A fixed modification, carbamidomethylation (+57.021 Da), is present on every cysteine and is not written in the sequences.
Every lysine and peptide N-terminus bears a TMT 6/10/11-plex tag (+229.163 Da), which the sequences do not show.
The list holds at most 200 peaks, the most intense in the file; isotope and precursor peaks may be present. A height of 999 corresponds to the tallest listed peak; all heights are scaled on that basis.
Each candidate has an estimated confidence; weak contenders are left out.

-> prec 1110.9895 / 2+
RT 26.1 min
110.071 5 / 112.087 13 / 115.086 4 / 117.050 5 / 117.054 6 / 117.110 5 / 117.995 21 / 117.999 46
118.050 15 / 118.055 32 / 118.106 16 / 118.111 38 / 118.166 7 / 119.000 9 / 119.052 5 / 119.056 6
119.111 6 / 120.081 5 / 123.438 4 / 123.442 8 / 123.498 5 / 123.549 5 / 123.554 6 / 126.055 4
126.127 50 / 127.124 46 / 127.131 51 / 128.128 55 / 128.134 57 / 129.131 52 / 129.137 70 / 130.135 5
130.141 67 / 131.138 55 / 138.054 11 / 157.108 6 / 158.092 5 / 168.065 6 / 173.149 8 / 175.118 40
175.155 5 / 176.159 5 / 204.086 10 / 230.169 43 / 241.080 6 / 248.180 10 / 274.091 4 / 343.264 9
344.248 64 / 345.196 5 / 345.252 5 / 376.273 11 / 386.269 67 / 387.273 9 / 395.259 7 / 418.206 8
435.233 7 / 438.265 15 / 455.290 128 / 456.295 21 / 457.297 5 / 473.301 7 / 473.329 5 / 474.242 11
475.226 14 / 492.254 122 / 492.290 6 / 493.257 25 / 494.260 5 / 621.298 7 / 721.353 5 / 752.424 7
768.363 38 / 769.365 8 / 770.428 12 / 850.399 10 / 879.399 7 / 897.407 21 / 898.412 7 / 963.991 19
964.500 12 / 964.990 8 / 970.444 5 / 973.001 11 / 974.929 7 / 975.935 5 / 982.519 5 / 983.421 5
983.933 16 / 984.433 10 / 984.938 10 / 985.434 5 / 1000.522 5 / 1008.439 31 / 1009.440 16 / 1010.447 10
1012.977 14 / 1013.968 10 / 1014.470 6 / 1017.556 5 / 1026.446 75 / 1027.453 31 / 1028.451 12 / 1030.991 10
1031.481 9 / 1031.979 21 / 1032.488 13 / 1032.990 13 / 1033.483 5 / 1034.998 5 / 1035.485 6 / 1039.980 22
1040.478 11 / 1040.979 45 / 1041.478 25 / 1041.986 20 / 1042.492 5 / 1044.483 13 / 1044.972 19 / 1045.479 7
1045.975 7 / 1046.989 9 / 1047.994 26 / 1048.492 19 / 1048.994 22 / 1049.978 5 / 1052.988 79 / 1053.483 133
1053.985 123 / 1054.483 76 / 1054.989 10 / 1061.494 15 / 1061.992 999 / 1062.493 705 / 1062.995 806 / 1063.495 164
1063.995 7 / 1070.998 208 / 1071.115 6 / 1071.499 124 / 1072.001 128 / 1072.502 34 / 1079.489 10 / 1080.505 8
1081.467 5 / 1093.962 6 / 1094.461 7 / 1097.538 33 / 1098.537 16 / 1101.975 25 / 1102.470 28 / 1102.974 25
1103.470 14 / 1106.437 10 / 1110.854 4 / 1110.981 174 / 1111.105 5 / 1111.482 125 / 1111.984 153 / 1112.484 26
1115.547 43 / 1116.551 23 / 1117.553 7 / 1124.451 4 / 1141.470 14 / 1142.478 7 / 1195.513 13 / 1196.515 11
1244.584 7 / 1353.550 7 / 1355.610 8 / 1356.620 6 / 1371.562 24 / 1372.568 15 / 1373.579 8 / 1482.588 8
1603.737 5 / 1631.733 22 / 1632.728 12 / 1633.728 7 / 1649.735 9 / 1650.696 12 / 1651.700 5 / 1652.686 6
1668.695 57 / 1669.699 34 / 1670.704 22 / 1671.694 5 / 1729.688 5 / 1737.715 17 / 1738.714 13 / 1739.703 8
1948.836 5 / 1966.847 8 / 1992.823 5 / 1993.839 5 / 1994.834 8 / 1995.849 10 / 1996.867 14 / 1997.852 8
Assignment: RS[Phospho]PAETEDEEFEGPYR
Est. probability: 99%
Modifications: phosphorylation on S2; Chemical formula: C89[13C]4H139N23[15N]O37P; Backbone bonds with an ion: 12 of 15; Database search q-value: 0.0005; Source protein: Uncharacterized protein isoform X1 (si:ch211-244b2.4, A0AC58J6K4); Taxon: Danio rerio; Order not shown by the fragments: P3-A4, T6-E7, P14-Y15
Fragment assignments: 1061.992 -> precursor-H3PO4²⁺, 1062.995 -> precursor-H3PO4²⁺ M+2, 1062.493 -> precursor-H3PO4²⁺ M+1, 1110.981 -> precursor²⁺, 1063.495 -> precursor-H3PO4²⁺ M+3, 1111.984 -> precursor²⁺ M+2, 455.290 -> b2-H3PO4, 1111.482 -> precursor²⁺ M+1, 492.254 -> y4, 1026.446 -> y8, 129.137 -> tag reporter, 386.269 -> b1, 130.141 -> tag reporter, 1668.695 -> y14, 128.134 -> tag reporter, 128.128 -> tag reporter, 131.138 -> tag reporter, 129.131 -> tag reporter, 127.131 -> tag reporter, 126.127 -> tag reporter, 127.124 -> tag reporter, 230.169 -> tag ion, 175.118 -> y1, 768.363 -> y6, 1669.699 -> y14 M+1, 1097.538 -> b8-H3PO4, 1027.453 -> y8 M+1, 1008.439 -> y8-H2O, 1102.470 -> precursor-H2O²⁺ M+1, 1112.484 -> precursor²⁺ M+3, 1101.975 -> precursor-H2O²⁺, 493.257 -> y4 M+1, 1102.974 -> precursor-H2O²⁺ M+2, 1371.562 -> y11, 1631.733 -> b12-H3PO4, 1670.704 -> y14 M+2, 456.295 -> b2-H3PO4 M+1, 897.407 -> y7, 1737.715 -> y15-H3PO4, 1098.537 -> b8-H3PO4 M+1, 1009.440 -> y8-H2O M+1, 1372.568 -> y11 M+1, 1141.470 -> y9, 1103.470 -> precursor-H2O²⁺ M+3, 475.226 -> y4-NH3, 1738.714 -> y15-H3PO4 M+1, 112.087 -> Imm-R-NH3, 1195.513 -> b8, 1632.728 -> b12-H3PO4 M+1, 1028.451 -> y8 M+2, 1650.696 -> y14-H2O, 474.242 -> y4-H2O, 1196.515 -> b8 M+1, 1010.447 -> y8-H2O M+2, 850.399 -> b5, 387.273 -> b1 M+1, 1482.588 -> y12-H2O, 769.365 -> y6 M+1, 418.206 -> y3-NH3, 1739.703 -> y15-H3PO4 M+2, 1373.579 -> y11 M+2, 1355.610 -> b10-H3PO4, 974.929 -> b15-H3PO4²⁺, 898.412 -> y7 M+1, 879.399 -> y7-H2O, 435.233 -> y3, 1353.550 -> y11-H2O, 752.424 -> b5-H3PO4, 1633.728 -> b12-H3PO4 M+2, 621.298 -> y5, 1142.478 -> y9 M+1, 1356.620 -> b10-H3PO4 M+1, 157.108 -> y1-H2O, 494.260 -> y4 M+2, 721.353 -> b4, 457.297 -> b2-H3PO4 M+2, 982.519 -> b7-H3PO4, 1651.700 -> y14-H2O M+1, 130.135 -> tag reporter, 120.081 -> Imm-F, 1671.694 -> y14 M+3, 158.092 -> y1-NH3, 1124.451 -> y9-NH3

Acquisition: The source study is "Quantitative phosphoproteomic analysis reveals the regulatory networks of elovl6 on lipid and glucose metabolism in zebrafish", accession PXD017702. The sample comes from Danio rerio. Sample details: material: liver; extract: IMAC phosphopeptide enrichment; tmt mix: wild type and elovl6 knockout livers. Peptides were generated by digestion with trypsin. Fragmentation by HCD; spectra measured on Q Exactive Plus.